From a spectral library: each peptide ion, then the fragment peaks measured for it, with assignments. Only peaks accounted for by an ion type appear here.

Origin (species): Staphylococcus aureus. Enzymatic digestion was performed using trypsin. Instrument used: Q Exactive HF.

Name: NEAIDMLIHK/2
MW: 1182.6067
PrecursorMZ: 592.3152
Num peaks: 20
84.0450 10 imm E-H2O
84.0814 15 imm K-NH3
86.0970 100 imm L/I
87.0559 16 a1
102.0554 20 imm E
110.0717 52 imm H
129.1025 20 y1-H2O
130.0865 11 y1-NH3
147.1129 16 y1
216.0981 27 a2
223.1555 12 int(IH-CO)
226.0823 14 b2-H2O
244.0930 41 b2
251.1505 24 int(IH)
266.1614 22 y2-H2O
284.1719 36 y2
315.1301 21 b3
360.1583 15 int(IDM)
397.2558 9 y3
756.4077 9 y6
Assignment confidence: 0.90